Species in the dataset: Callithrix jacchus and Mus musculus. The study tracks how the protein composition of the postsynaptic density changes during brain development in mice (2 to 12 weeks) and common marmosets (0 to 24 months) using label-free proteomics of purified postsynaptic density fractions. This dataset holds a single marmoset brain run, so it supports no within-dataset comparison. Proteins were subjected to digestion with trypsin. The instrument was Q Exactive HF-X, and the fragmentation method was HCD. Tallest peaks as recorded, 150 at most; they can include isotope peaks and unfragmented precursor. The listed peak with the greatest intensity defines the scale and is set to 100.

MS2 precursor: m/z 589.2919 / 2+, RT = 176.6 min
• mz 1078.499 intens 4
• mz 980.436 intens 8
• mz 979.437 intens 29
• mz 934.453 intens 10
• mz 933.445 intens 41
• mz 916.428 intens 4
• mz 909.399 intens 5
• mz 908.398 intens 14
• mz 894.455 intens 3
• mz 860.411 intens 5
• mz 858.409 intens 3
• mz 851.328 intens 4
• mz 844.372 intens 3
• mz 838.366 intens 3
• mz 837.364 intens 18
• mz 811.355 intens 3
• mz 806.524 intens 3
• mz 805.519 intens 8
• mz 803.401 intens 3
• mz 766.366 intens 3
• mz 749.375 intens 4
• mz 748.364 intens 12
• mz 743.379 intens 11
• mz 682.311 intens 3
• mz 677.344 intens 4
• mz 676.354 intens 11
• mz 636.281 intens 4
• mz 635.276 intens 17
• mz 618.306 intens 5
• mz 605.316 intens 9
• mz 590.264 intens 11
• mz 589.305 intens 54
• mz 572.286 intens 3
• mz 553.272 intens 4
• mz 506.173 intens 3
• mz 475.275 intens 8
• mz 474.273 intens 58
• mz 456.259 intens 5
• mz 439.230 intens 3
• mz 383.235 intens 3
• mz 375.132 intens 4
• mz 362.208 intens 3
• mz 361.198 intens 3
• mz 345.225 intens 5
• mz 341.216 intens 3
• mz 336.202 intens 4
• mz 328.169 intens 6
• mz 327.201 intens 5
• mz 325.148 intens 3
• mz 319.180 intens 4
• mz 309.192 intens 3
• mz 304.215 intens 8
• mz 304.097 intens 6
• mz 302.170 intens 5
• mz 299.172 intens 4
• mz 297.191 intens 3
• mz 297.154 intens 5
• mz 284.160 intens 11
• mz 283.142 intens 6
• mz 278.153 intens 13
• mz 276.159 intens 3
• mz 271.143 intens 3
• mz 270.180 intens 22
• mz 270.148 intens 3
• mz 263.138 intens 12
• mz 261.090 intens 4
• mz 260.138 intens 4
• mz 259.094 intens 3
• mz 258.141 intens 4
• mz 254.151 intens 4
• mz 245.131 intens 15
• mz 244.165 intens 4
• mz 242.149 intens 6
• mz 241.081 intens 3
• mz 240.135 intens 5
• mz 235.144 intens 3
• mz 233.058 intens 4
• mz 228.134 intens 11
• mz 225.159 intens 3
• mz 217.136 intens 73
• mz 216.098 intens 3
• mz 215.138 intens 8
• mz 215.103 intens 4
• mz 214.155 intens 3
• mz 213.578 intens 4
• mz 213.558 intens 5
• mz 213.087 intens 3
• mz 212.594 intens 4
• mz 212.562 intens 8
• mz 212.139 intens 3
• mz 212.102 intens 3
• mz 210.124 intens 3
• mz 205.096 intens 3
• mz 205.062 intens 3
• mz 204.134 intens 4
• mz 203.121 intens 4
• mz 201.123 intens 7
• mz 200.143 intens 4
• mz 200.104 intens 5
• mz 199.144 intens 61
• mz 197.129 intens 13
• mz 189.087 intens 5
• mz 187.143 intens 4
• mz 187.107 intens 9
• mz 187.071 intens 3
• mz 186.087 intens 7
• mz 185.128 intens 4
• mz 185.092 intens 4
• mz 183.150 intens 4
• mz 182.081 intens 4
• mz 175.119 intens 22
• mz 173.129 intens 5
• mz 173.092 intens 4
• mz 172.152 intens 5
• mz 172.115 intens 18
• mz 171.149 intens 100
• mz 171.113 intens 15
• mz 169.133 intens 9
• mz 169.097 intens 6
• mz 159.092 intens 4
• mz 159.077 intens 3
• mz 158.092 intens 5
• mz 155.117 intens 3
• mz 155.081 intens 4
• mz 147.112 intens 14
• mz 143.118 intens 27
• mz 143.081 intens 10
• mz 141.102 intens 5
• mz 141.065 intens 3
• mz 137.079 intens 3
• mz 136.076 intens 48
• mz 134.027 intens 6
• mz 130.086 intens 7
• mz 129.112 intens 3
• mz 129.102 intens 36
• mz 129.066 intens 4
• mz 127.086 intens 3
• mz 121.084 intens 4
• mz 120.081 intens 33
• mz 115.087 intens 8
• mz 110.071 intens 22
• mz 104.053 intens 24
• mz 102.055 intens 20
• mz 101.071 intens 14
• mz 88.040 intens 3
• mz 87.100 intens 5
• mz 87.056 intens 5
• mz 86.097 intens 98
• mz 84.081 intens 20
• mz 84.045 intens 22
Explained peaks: 171.149 [a2], 199.144 [b2], 474.273 [y4], 129.102 [y1-H2O], 979.437 [y9], 104.053 [Imm-M], 270.180 [b3], 84.081 [Imm-K-NH3], 837.364 [y7], 147.112 [y1], 908.398 [y8], 278.153 [y2], 676.354 [y6], 605.316 [y5], 980.436 [y9 isotope], 475.275 [y4 isotope], 130.086 [y1-NH3], 328.169 [MPV internal], 242.149 [VAA internal], 304.097 [AAC(cm) internal], 456.259 [y4-H2O], 172.152 [a2 isotope], 909.399 [y8 isotope], 375.132 [AAC(cm)A internal], 1078.499 [y10], 838.366 [y7 isotope], 341.216 [b4]
Peptide candidates:
1. VVAAC(cm)AMPVMK (prob. 0.99)
PTMs: carboxymethylation on C5 | Precursor mass error: -1.1 ppm | Order taken from the database: P8-V9
Probably mixed in: VVHSYEELEENYTR (3+, m/z 589.94): 175.119 [y1], 336.202 [b3], 439.230 [y3], 553.272 [y4], 682.311 [y5], 811.355 [y6]